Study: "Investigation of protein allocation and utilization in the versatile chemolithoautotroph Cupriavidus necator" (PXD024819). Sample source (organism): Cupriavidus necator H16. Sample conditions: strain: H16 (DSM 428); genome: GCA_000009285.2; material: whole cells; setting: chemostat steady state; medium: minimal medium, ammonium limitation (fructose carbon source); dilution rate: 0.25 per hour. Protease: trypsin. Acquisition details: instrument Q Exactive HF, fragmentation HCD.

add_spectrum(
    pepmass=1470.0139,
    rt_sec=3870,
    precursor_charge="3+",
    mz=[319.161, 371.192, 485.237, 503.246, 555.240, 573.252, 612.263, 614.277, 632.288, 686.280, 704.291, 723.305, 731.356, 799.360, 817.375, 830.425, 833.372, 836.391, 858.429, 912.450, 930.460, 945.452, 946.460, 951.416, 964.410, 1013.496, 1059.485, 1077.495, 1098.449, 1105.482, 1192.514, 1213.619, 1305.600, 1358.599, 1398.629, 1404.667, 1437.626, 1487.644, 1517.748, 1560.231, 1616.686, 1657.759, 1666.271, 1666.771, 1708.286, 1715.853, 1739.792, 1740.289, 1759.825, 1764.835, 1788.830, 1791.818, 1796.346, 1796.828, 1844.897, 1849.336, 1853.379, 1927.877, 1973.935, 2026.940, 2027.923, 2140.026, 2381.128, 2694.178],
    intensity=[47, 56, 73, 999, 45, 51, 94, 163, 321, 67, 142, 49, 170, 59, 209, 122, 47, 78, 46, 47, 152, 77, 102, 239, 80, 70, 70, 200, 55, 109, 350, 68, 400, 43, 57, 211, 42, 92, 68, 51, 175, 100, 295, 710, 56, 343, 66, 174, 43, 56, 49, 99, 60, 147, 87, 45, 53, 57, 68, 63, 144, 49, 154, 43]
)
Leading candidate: GIEASDMLLM(+15.99)PDSNTAHIDPFYEEPTLVLSC(+57.02)DVVEPSDGK (firm, 99%)
Molecular formula: C190H295N45O69S3; Precursor mass error: +1.8 ppm; Intensity explained: 75%; Bonds covered: 22 of 39; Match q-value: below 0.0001; Measured neutral mass: 4407.020 Da
Matched peaks:
503.246: y5
1666.771: y30 2+ isotope
1305.600: y12
1192.514: y11
1715.853: y16
632.288: y6
1666.271: y30 2+
1404.667: y13
817.375: b8
1077.495: b10
1740.289: y31 2+ isotope
731.356: y7
614.277: y6-H2O
2381.128: y21
930.460: b9
704.291: b7
830.425: y8
1105.482: y10
1657.759: y30-NH3 2+
1844.897: y17
945.452: y9
485.237: y5-H2O
1013.496: b10-CH4SO
1059.485: b10-H2O
1973.935: y18
1517.748: y14
686.280: b7-H2O
1739.792: y31 2+
799.360: b8-H2O
371.192: b4
573.252: b6
1560.231: y28 2+
912.450: b9-H2O
319.161: y3
858.429: y16 2+
555.240: b6-H2O
1358.599: b13-H2O
1437.626: b26-NH3 2+